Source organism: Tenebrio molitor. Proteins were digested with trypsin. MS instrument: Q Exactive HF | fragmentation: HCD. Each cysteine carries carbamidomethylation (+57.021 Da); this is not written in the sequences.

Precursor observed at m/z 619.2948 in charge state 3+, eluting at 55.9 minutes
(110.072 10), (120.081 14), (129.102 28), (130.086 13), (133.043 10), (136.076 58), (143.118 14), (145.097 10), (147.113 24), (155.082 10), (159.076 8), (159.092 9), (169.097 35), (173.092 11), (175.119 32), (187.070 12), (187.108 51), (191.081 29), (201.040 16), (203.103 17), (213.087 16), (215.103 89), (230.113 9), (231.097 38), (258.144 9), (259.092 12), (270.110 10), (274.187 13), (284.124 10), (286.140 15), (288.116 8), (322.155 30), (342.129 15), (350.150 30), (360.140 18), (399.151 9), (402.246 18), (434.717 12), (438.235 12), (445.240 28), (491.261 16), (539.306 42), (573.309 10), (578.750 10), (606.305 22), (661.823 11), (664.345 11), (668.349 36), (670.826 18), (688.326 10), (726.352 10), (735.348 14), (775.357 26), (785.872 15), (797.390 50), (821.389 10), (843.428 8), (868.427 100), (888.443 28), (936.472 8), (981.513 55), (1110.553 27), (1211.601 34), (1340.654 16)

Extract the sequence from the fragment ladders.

A neutral mass of 1854.863 Da follows from the precursor at m/z 619.2948 with charge 3+.

The y-ion series, read from the C-terminus, with a start of 19.018 (water plus a proton):
y1 175.119: +156.101 = R
y2 274.187: +99.068 = V
y3 402.246: +128.059 = Q
y4 539.306: +137.060 = H
y5 668.349: +129.043 = E
y6 797.390: +129.041 = E
y7 868.427: +71.037 = A
y8 981.513: +113.086 = L/I
y9 1110.553: +129.040 = E
y10 1211.601: +101.048 = T
y11 1340.654: +129.053 = E
Remainder from the last y ion to MH+: 515.22 = an unread stretch

From a start of one proton (1.007), the b ions read from the N-terminal end:
b2 215.103: +214.096 = a gap (could be D + V, in either order)
b3 286.140: +71.037 = A

Joining the ladders at b 286.140 and y 1340.654: 230.08 = a gap (could be E + T, in either order)

Putting the steps together: (214.096 Da)A(230.08 Da)ETELAEEHQVR. This is not a full sequence. Read L as L or I.

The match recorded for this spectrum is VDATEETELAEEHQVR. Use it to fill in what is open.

Gap 214.096 -> VD (214.095)
Gap 230.08 -> TE (230.090)
Whole peptide: calculated 1854.860 Da, measured 1854.863.

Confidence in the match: 99%
Explained peaks: 110.07 immonium H | 145.10 int. AT-CO | 155.08 int. AT-H2O | 159.08 int. DA-CO | 173.09 int. AT | 175.12 y(1) | 187.07 int. DA | 187.11 a(2) | 203.10 int. TE-CO | 213.09 int. TE-H2O | 215.10 b(2) | 231.10 int. TE | 258.14 a(3) | 259.09 int. EE | 274.19 y(2) | 286.14 b(3) | 342.13 int. TEE-H2O | 360.14 int. TEE | 402.25 y(3) | 434.72 y(7)++ | 491.26 y(8)++ | 539.31 y(4) | 606.31 y(10)++ | 661.82 y(11)-H2O++ | 668.35 y(5) | 670.83 y(11)++ | 735.35 y(12)++ | 785.87 y(13)++ | 797.39 y(6) | 821.39 y(14)++ | 868.43 y(7) | 981.51 y(8) | 1110.55 y(9) | 1211.60 y(10) | 1340.65 y(11)